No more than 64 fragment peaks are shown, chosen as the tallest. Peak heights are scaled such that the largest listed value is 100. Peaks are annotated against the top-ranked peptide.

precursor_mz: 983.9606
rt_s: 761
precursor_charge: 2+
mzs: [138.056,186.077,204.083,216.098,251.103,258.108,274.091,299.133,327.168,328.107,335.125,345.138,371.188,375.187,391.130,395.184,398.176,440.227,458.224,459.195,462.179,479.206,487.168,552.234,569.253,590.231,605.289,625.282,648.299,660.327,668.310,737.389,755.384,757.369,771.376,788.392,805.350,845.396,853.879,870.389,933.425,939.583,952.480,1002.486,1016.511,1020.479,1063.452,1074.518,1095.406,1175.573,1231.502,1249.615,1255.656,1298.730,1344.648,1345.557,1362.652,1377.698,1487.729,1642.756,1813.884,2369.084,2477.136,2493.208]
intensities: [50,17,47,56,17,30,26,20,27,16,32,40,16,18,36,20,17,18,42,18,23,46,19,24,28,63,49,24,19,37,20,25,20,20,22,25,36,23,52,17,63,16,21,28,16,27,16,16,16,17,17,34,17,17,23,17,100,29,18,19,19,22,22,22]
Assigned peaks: 216.098 (a2) | 258.108 (internal QE) | 391.130 (b3) | 398.176 (b4-64) | 458.224 (b8-18^2+) | 462.179 (b4) | 552.234 (b10-18^2+) | 590.231 (b5) | 605.289 (y5) | 625.282 (b11^2+) | 805.350 (b7) | 845.396 (b15-17^2+) | 853.879 (b15^2+) | 933.425 (b8) | 1016.511 (y9-18) | 1020.479 (b9) | 1249.615 (y11) | 1344.648 (b12-18) | 1362.652 (b12) | 1377.698 (y12) | 1487.729 (y13-18)
Top hit: DQM[Oxidation]AQKSQSTQISQELE
Reliability: 99%
Modified residues: oxidation on M3
Error: +5.9 ppm
Share of listed intensity explained: 44%
Backbone bonds with an ion: 10 of 16
Taxon: Homo sapiens
Neutral mass: 1965.907 Da

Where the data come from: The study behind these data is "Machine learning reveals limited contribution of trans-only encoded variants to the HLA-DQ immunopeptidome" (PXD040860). The biological source of the sample is Homo sapiens. Conditions of this sample: run type: fraction series; strain: IHW09052; material: HLA-homozygous B lymphoblastoid cells; medium: RPMI with 15% fetal bovine serum and sodium pyruvate; extract: HLA-DQ-bound peptides (SPVL3 antibody affinity eluate); fraction: RP-HPLC fraction 18. Data were acquired on peptides that had not been treated with a protease. Run on TripleTOF 5600.